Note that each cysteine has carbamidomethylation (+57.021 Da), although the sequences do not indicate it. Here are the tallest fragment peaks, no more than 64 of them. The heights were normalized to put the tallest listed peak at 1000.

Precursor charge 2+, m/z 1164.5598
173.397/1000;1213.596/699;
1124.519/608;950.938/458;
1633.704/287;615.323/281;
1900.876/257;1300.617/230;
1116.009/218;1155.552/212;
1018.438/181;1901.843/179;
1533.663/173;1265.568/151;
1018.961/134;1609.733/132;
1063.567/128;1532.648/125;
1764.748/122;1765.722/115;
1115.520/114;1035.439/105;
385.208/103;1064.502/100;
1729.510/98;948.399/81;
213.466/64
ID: SLNLPGHTSGVIAESSMDEVER - 0.60
Measured neutral mass: 2327.105 Da
Marked peaks: 1265.568 (y11); 1609.733 (y15); 1900.876 (y18); 950.938 (y18^2); 1064.502 (y20^2); 1155.552 (precursor-H2O^2)

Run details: This one is from Ferrimicrobium acidiphilum DSM 19497. The study asks which respiratory proteins let the acidophilic actinobacterium Ferrimicrobium acidiphilum oxidise extracellular ferrous iron, combining in situ absorbance kinetics on intact cells with genomic and proteomic analysis. For the proteome, a single cell pellet was digested and fractionated offline into 12 fractions, each analysed by LC-MS/MS. Sample conditions: run type: fraction series; strain: DSM 19497; material: cells; fraction: basic reverse phase fraction 07. Peptides were produced with trypsin as the protease. MS2 spectra: HCD, acquired on Orbitrap Fusion.